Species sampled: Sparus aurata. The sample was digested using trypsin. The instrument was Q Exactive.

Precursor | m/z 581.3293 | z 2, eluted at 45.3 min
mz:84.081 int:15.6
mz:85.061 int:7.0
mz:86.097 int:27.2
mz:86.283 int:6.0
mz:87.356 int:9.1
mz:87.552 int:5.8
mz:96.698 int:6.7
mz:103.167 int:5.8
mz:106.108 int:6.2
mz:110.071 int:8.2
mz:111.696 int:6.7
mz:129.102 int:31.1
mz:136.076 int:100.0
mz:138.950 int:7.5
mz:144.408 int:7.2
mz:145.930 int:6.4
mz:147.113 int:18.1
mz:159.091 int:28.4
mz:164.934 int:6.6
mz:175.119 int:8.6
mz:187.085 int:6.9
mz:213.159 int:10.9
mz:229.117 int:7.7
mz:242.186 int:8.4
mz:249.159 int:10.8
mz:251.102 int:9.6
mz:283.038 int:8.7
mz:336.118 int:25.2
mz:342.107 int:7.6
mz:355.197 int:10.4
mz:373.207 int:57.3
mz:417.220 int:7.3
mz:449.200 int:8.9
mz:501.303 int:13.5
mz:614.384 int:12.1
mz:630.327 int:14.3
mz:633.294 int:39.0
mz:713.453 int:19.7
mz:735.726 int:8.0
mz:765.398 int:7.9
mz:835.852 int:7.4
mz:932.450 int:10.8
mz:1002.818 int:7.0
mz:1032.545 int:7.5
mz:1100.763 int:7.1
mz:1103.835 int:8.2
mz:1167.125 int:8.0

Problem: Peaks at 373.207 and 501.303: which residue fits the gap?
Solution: The step is 128.096; lysine (K) has residue mass 128.095 and matches it.

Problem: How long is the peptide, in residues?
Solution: 10 amino acid residues.

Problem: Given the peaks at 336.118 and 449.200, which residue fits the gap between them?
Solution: The gap amounts to 113.082; the matching residue is leucine or isoleucine (L/I) at residue mass 113.084.

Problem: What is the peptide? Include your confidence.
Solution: GDYLVLKPEK (0.99)

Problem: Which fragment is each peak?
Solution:
  147.113 y1
  373.207 y3
  501.303 y4
  614.384 y5
  713.453 y6
  336.118 b3
  449.200 b4
  129.102 y1-H2O
  355.197 y3-H2O
  213.159 internal LV
  242.186 internal LK
  84.081 K-NH3 immonium
  86.097 L/I immonium
  136.076 Y immonium

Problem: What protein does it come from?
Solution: L-2-hydroxyglutarate dehydrogenase, mitochondrial (L2HGDH, A0A671X3U8), residues 292 to 301.